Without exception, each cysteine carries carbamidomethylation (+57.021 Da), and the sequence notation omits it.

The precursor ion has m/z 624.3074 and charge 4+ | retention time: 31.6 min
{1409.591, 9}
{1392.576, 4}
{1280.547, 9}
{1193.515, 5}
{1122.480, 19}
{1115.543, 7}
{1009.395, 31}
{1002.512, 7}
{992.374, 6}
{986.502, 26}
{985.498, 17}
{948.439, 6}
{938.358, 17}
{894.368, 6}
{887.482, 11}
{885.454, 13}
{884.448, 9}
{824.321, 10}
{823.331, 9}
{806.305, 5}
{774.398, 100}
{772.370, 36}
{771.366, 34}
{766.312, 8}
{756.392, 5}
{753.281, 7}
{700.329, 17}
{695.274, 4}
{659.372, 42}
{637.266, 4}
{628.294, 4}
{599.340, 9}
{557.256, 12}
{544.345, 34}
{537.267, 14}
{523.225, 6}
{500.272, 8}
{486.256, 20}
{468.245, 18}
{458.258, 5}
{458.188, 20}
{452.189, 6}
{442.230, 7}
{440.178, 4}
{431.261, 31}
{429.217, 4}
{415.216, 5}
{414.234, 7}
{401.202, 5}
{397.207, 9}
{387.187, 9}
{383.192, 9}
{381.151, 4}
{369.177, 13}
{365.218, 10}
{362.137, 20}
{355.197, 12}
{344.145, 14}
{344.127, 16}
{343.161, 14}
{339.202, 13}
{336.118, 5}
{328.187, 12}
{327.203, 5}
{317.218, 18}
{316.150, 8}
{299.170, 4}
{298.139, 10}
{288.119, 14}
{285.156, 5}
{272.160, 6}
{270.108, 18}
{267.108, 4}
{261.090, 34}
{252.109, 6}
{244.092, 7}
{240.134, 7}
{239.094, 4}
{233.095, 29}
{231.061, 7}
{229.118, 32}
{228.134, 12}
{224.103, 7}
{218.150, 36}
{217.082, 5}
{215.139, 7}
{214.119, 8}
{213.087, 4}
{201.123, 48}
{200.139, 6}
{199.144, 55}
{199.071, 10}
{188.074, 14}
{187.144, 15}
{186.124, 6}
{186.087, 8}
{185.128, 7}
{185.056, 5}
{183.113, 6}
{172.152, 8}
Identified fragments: 199.144 [b2], 200.139 [y2-H2O], 201.123 [y2-NH3], 218.150 [y2], 244.092 [GAD internal], 270.108 [ESA-H2O internal], 272.160 [SAI internal], 285.156 [NVA internal], 288.119 [ESA internal], 298.139 [VES-H2O internal], 299.170 [IAN internal], 316.150 [VES internal], 317.218 [y3], 327.203 [LNV internal], 328.187 [b3], 343.161 [DLN internal], 344.145 [DID internal], 381.151 [EHN internal], 387.187 [VESA internal], 397.207 [b4-H2O], 401.202 [ESAI internal], 414.234 [y4-NH3], 415.216 [b4], 431.261 [y4], 442.230 [DLNV internal], 452.189 [NAEH internal], 458.188 [DDLN internal], 458.258 [a5], 468.245 [b5-H2O], 486.256 [b5], 544.345 [y5], 599.340 [b6], 659.372 [y6], 756.392 [y7-H2O], 774.398 [y7], 887.482 [y8], 948.439 [y18²⁺], 1002.512 [y9]
Candidate: VVESAIANAEHNEGADIDDLNVAK (0.99)
Modifications: none
Monoisotopic mass: 2493.1983 Da
Precursor error: +0.9 ppm
Bond coverage: 13 of 23
Source protein: Large ribosomal subunit protein uL22 (rplV, B6EPT0)
Residues: 50-73
Protein's organism: Aliivibrio salmonicida
Neutral mass: 2493.200 Da
Stretches of unproven order: A7-A15, A23-K24
Another precursor seems to contribute: METIAYGDFAK, 2+, precursor 623.30. Ions: 261.090 [b2], 362.137 [b3], 365.218 [y3], 537.267 [y5], 700.329 [y6], 771.366 [y7], 884.448 [y8], 985.498 [y9]

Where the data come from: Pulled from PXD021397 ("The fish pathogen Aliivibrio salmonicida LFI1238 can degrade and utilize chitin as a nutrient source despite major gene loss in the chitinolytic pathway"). The sample material stems from Aliivibrio salmonicida LFI1238. Digestion was done with trypsin. Instrument used: Q Exactive. Fragmentation used: HCD.